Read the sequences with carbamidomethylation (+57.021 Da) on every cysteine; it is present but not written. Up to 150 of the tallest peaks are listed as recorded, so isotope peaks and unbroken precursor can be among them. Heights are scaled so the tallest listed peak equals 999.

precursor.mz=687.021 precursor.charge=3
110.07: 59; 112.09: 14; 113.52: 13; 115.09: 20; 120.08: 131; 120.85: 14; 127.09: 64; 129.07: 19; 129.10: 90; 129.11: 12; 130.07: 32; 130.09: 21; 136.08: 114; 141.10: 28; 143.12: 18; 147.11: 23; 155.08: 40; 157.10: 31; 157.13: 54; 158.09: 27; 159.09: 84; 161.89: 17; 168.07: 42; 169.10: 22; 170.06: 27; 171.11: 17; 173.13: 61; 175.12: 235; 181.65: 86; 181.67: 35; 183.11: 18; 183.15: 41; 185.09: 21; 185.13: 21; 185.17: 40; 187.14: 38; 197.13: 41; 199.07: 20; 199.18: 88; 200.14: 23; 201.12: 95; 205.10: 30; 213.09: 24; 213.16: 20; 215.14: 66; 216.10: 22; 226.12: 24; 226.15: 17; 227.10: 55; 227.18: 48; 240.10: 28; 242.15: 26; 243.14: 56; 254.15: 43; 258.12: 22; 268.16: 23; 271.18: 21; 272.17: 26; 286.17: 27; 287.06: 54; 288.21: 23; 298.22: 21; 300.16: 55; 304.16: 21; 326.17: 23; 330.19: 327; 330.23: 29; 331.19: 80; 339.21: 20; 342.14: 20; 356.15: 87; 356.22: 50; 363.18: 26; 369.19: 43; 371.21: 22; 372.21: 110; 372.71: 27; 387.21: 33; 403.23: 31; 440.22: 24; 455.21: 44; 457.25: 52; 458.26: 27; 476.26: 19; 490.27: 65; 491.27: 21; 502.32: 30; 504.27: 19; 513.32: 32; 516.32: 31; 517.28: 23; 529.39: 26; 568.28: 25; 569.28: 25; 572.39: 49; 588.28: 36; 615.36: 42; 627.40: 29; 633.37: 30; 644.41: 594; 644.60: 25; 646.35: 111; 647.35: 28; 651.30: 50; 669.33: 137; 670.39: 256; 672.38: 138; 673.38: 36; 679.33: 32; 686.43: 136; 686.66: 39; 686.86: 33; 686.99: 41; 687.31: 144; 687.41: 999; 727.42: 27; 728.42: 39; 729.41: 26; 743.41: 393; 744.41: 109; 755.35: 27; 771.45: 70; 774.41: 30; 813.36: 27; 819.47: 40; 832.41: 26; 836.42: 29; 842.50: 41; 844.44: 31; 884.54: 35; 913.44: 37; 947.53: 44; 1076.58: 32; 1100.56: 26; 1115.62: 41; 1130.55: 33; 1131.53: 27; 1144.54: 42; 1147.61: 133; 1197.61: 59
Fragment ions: y1 (175.12), y4 (490.27), y6 (646.35), y7 (743.41), y7^2 (372.21), y10 (1100.56), y11 (1197.61), b2 (201.12), b3 (387.21), y1-NH3 (158.09), y3-H2O (371.21), y5-H2O^2 (286.17), b2-H2O (183.11), b3-H2O (369.19), b8-H2O (844.44), a2 (173.13), int(VPG) (254.15), int(EVP) (326.17), int(PEE) (356.15), int(PEEV) (455.21), imm. R-NH3 (112.09), imm. Y (136.08), imm. W (159.09), y7^2 13C (372.71), y4 13C (491.27), y6 13C (647.35), y7 13C (744.41)
Top hit: LSWLAAGYPEEVPGVTVDR [90%]
Modified residues: none | Elemental formula: C94H143N23O29 | Bond coverage: 8 of 18 | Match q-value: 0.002 | Taxon: Mycobacterium tuberculosis | Residues whose order the peaks leave open: L1-S2, L4-Y8, E10-V12, G14-V15, T16-D18

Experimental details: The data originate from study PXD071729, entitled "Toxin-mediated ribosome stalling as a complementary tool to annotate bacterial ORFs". Sample: Mycobacterium tuberculosis H37Rv. Protease for the digest: trypsin. The peptides were measured on Orbitrap Eclipse.